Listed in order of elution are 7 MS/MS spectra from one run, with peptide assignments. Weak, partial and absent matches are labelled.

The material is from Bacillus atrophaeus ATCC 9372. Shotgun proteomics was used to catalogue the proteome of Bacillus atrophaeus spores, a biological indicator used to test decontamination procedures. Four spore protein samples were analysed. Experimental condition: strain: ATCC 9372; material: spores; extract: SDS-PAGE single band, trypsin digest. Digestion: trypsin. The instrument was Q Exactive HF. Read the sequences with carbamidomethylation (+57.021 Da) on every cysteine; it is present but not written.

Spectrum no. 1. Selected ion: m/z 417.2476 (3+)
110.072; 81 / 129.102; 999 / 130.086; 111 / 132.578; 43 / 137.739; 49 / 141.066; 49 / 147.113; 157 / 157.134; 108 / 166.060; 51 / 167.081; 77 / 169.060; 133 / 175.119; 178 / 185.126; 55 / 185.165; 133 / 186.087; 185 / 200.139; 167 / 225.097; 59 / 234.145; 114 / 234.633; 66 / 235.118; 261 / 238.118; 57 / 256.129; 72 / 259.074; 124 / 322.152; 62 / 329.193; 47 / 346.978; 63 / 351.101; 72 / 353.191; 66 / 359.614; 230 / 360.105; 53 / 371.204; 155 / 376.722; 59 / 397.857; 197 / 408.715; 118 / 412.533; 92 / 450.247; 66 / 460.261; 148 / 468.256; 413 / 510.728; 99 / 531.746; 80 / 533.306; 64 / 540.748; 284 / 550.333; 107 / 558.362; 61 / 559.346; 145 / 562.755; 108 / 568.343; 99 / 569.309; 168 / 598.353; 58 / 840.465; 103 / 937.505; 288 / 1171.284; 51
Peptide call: LAKPGTITPHSK (99%)
Calculated monoisotopic mass: 1248.7190 Da
Matched peaks: 110.072 is immonium H; 129.102 is y1-H2O; 130.086 is y1-NH3; 147.113 is y1; 157.134 is a2; 185.126 is b2; 234.145 is y2; 234.633 is y4²⁺; 238.118 is internal PGT-H2O; 256.129 is internal PGT; 322.152 is internal PHS; 353.191 is y3-H2O; 371.204 is y3; 450.247 is y4-H2O; 460.261 is y9-H2O²⁺; 468.256 is y4; 533.306 is y10²⁺; 550.333 is b6-H2O; 568.343 is b6; 569.309 is y5; 840.465 is y8; 937.505 is y9

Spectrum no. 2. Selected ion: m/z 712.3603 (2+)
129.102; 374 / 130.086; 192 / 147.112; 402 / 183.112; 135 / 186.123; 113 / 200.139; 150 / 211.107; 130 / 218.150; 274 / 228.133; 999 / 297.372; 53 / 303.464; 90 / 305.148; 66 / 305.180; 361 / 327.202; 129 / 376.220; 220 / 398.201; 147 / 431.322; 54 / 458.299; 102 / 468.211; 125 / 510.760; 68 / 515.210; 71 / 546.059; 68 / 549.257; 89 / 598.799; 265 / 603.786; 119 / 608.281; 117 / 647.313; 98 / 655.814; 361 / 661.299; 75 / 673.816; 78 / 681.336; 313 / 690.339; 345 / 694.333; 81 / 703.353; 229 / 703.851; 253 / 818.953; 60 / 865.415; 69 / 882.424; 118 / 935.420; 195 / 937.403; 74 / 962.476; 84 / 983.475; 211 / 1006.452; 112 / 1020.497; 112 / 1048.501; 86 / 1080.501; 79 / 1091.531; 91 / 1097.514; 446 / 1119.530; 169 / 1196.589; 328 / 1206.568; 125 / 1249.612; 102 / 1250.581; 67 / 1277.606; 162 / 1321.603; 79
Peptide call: INVNTENQIASAK and a sodium ion in place of a proton (+21.982 Da), position not fixed by the fragments (90%)
Matched peaks: 129.102 is y1-H2O; 130.086 is y1-NH3; 147.112 is y1; 200.139 is a2; 211.107 is b2-NH3; 218.150 is y2; 228.133 is b2; 305.180 is y3; 327.202 is b3; 376.220 is y4; 549.257 is y10²⁺; 598.799 is y11²⁺; 647.313 is y12-NH3²⁺; 655.814 is y12²⁺; 703.353 is parent-H2O²⁺; 703.851 is parent-NH3²⁺; 865.415 is y8-NH3; 882.424 is y8; 935.420 is b8; 983.475 is y9; 1048.501 is b9; 1080.501 is y10-NH3; 1097.514 is y10; 1119.530 is b10; 1196.589 is y11; 1206.568 is b11; 1249.612 is a12; 1277.606 is b12

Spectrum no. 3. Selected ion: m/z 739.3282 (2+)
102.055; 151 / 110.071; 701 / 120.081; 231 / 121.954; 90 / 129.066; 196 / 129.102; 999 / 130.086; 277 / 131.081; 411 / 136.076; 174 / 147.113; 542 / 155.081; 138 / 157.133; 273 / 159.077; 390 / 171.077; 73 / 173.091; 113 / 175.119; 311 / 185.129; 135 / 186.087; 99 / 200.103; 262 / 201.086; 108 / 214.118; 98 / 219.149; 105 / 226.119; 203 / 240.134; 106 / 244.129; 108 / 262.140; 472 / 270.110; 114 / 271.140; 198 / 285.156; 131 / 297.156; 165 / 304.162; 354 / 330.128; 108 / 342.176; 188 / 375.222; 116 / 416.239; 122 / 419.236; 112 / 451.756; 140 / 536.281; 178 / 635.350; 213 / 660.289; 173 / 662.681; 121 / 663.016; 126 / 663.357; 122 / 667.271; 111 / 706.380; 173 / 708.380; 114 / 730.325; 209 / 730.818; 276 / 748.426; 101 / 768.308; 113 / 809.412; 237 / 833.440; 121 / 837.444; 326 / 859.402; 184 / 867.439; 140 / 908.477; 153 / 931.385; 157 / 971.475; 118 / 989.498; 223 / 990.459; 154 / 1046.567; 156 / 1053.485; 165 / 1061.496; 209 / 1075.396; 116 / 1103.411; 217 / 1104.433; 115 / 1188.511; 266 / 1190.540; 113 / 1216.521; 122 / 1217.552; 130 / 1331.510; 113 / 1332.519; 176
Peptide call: SAEEAMEYGLIDK and a sodium ion in place of a proton (+21.982 Da), position not fixed by the fragments (90%)
Matched peaks: 102.055 is immonium E; 129.102 is y1-H2O; 130.086 is y1-NH3; 131.081 is a2; 136.076 is immonium Y; 147.113 is y1; 159.077 is b2; 244.129 is y2-H2O; 262.140 is y2; 270.110 is b3-H2O; 330.128 is internal AEE; 375.222 is y3; 660.289 is y11²⁺; 730.325 is parent-H2O²⁺; 730.818 is parent-NH3²⁺; 990.459 is y8; 1061.496 is y9; 1190.540 is y10; 1216.521 is b11

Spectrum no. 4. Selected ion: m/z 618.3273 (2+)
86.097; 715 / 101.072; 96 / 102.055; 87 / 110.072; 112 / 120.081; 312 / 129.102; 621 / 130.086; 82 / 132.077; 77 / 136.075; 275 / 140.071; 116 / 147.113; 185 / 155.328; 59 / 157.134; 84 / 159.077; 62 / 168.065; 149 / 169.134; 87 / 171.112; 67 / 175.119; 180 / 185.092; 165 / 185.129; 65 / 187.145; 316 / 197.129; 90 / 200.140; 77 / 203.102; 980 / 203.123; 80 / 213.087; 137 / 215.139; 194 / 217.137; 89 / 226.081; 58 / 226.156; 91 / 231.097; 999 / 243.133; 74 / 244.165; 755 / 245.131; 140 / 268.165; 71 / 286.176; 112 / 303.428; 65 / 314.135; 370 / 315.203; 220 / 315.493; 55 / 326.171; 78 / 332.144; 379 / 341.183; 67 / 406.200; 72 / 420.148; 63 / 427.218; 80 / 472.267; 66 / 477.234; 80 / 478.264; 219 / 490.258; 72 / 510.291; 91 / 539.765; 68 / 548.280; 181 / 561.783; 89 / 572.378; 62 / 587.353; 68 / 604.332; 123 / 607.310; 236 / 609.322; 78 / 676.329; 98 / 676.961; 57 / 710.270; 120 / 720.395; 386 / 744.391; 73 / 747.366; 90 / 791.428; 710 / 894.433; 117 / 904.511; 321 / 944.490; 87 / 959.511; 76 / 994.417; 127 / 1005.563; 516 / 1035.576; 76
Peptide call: TETLALEYAPK (99%)
Calculated monoisotopic mass: 1234.6445 Da
Matched peaks: 86.097 is immonium L/I; 102.055 is immonium E; 129.102 is y1-H2O; 130.086 is y1-NH3; 136.075 is immonium Y; 147.113 is y1; 157.134 is internal LA-CO; 185.129 is internal LA; 187.145 is internal TL-CO; 197.129 is internal TL-H2O; 203.102 is a2; 213.087 is b2-H2O; 215.139 is internal TL; 226.156 is y2-H2O; 231.097 is b2; 243.133 is internal LE; 244.165 is y2; 268.165 is internal TLA-H2O; 286.176 is internal TLA; 314.135 is b3-H2O; 315.203 is y3; 332.144 is b3; 427.218 is b4-H2O; 477.234 is internal ALEY; 478.264 is y4; 607.310 is y5; 609.322 is parent-H2O²⁺; 720.395 is y6; 791.428 is y7; 904.511 is y8; 1005.563 is y9

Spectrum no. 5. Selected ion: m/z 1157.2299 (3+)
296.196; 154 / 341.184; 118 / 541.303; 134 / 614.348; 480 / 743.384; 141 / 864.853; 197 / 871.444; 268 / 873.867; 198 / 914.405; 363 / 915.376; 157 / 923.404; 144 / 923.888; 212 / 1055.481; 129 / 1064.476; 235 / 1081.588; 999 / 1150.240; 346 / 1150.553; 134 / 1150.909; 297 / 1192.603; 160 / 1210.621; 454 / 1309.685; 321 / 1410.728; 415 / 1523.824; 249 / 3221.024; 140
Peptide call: ESEPDKEVSGGMENQEVVLTVEPIQEPEQIK at M+2 (85%); else ESEPDKEVSGGMEN(deam)QEVVLTVEPIQEPEQIK at M+1 (5%)
Calculated monoisotopic mass: 3466.6661 Da
Matched peaks (first sequence): 541.303 is y9²⁺; 614.348 is y5; 743.384 is y6; 864.853 is b16-H2O²⁺; 871.444 is y7; 873.867 is b16²⁺; 914.405 is b8; 923.404 is b17²⁺; 1081.588 is y9; 1150.553 is parent-H2O³⁺; 1150.909 is parent-NH3³⁺; 1192.603 is y10-H2O; 1210.621 is y10; 1309.685 is y11; 1410.728 is y12; 1523.824 is y13

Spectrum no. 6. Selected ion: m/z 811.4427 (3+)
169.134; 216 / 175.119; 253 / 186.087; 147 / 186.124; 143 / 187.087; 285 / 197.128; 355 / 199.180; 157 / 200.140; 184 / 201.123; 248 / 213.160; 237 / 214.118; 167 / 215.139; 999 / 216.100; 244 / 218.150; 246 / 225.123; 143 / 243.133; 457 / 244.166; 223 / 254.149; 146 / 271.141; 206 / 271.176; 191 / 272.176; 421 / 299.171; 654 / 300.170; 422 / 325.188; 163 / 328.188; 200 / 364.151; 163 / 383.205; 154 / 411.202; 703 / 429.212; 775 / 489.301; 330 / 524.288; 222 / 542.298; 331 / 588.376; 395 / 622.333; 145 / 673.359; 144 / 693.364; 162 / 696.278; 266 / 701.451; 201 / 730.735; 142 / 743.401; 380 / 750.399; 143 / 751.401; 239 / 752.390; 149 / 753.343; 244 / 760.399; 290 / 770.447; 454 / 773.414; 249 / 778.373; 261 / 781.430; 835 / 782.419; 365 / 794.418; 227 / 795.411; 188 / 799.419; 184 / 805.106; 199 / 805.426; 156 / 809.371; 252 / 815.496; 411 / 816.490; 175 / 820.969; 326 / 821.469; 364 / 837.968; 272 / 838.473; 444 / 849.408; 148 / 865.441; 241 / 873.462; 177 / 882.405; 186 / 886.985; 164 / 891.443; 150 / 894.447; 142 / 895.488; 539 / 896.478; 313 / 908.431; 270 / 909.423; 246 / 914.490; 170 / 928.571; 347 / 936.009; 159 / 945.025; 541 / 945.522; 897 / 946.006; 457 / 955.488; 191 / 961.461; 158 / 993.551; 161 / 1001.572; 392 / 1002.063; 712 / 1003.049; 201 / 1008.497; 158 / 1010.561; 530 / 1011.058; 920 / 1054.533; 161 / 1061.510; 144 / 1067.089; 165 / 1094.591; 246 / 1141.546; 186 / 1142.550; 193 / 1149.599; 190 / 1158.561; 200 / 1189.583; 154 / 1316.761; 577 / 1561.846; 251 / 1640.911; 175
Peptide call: ELWLVDIPAGEEKLNIVGTLAK, carrying an aluminium ion in place of three protons (+23.958 Da) at an undetermined site (90%)
Matched peaks: 200.140 is y2-H2O; 201.123 is y2-NH3; 215.139 is a2; 218.150 is y2; 225.123 is b2-H2O; 243.133 is b2; 328.188 is internal LVD; 411.202 is b3-H2O; 429.212 is b3; 489.301 is y5; 524.288 is b4-H2O; 542.298 is b4; 588.376 is y6; 701.451 is y7; 773.414 is y15-H2O²⁺; 782.419 is y15²⁺; 805.426 is parent-H2O³⁺; 815.496 is y8; 896.478 is y17²⁺; 928.571 is y9; 946.006 is y18²⁺; 993.551 is y19-H2O²⁺; 1094.591 is b10

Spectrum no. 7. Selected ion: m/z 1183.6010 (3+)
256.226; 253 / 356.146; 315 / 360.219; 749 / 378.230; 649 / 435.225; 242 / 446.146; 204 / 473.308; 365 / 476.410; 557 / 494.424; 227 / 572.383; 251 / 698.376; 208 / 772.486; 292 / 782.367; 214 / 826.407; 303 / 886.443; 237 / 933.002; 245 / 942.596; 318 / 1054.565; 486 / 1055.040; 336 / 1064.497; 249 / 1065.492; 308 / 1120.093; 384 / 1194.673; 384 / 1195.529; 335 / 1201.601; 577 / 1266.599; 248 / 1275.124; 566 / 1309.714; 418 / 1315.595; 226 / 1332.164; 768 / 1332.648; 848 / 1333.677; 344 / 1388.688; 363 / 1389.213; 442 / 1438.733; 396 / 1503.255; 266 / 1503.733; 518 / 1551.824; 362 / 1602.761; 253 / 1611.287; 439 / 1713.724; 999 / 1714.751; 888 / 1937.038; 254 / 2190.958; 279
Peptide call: TIISEN(deam)NLNFYMTAAAELLEDHDAVTVVAAAIK (55%); else TIISENN(deam)LNFYMTAAAELLEDHDAVTVVAAAIK (30%); else TIISENNLN(deam)FYMTAAAELLEDHDAVTVVAAAIK (10%)
Matched peaks (first sequence): 378.230 is y8-NH3²⁺; 473.308 is y5; 572.383 is y6; 772.486 is y8; 886.443 is b8; 933.002 is y18²⁺; 942.596 is y10; 1054.565 is y21²⁺; 1120.093 is y22²⁺; 1194.673 is y12; 1201.601 is y23²⁺; 1309.714 is y13; 1332.164 is y25²⁺; 1388.688 is y26²⁺; 1438.733 is y14; 1503.255 is y28²⁺; 1551.824 is y15; 1602.761 is y30-NH3²⁺; 1611.287 is y30²⁺